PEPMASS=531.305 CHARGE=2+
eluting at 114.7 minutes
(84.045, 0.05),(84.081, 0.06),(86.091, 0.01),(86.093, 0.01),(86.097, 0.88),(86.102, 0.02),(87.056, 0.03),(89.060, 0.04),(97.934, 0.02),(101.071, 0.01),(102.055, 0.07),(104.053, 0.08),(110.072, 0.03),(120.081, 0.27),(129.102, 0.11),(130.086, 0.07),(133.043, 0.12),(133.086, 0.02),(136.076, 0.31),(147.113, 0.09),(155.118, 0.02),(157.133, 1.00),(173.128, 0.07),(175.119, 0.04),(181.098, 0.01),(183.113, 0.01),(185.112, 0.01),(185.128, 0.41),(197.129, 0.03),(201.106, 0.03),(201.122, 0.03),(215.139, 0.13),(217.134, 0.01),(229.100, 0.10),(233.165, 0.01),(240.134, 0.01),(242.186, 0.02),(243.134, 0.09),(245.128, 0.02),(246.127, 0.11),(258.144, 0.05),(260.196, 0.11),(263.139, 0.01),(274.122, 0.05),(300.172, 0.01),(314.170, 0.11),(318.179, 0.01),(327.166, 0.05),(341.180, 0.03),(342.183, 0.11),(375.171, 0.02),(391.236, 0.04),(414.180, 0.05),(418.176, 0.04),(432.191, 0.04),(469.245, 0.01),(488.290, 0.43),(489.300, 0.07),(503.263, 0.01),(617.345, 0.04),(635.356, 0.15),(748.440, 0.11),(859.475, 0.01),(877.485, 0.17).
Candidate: ALELFPMLK (99%)
Mods: none
Elemental formula: C51H84N10O12S
Theoretical neutral mass: 1060.5991 Da
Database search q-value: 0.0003
Protein's organism: Nematostella vectensis
Residues the ladder does not order: A1-L2
Peaks accounted for:
147.113 → y1+
260.196 → y2+
391.236 → y3+
488.290 → y4+
635.356 → y5+
318.179 → y5++
748.440 → y6+
877.485 → y7+
185.128 → b2+
314.170 → b3+
129.102 → y1-H2O+
130.086 → y1-NH3+
242.186 → y2-H2O+
859.475 → y7-H2O+
157.133 → a2+
201.106 → int. PM-CO
215.139 → int. LE-CO
217.134 → int. FP-CO
229.100 → int. PM
243.134 → int. LE
245.128 → int. FP
342.183 → int. PML
84.045 → imm. E-H2O
84.081 → imm. K-NH3
86.097 → imm. L/I
102.055 → imm. E
104.053 → imm. M
120.081 → imm. F

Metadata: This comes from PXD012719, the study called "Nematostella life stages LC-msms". Species: Nematostella vectensis. The protease used was trypsin. Acquired on Q Exactive with HCD.